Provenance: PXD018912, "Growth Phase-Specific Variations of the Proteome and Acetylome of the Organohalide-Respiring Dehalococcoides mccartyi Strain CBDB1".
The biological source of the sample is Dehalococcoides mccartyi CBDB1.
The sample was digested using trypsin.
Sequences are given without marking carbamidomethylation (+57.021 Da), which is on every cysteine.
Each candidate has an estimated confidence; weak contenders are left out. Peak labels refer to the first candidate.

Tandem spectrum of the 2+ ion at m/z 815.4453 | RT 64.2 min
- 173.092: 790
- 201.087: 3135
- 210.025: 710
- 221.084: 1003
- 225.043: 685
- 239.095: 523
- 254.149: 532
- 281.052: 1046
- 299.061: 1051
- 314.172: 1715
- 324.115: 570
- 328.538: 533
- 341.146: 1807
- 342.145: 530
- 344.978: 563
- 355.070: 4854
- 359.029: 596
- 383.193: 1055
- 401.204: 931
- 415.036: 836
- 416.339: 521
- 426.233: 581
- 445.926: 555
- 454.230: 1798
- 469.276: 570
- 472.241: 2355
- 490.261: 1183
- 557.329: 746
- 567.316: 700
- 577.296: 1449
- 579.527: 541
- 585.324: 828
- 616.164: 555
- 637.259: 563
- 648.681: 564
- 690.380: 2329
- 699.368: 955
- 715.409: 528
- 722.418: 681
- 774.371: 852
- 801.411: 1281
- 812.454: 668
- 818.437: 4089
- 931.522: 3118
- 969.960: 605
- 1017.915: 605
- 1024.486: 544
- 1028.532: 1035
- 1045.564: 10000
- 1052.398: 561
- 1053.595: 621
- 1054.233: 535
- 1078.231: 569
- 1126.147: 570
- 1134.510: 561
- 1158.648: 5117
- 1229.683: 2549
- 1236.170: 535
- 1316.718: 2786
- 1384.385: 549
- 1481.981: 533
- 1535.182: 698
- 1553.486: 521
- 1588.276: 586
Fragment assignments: a2 173.092, b2 201.087, b3 314.172, b4-H2O 383.193, b4 401.204, b5-H2O 454.230, int. INIQ 469.276, b5 472.241, y4 490.261, a6 557.329, b6-H2O 567.316, y5 577.296, b6 585.324, y6 690.380, b7 699.368, y13^2+ 715.409, y7-NH3 801.411, b8 812.454, y7 818.437, y8 931.522, y9-NH3 1028.532, y9 1045.564, b10 1053.595, y10 1158.648, y11 1229.683, y12 1316.718
Proposed sequence: AELSAINIQLSNTQK, probability 0.99
PTMs: none
Chemical formula: C69H120N20O25
Calculated monoisotopic mass: 1628.8733 Da
Backbone bonds with an ion: 10 of 14
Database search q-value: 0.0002
From protein: Type IV pilus assembly family protein (cbdbA1309, A0A916KN58)
Location: 365-379
Species: Dehalococcoides mccartyi
Order not fixed by the main ion series: A1-E2, N12-K15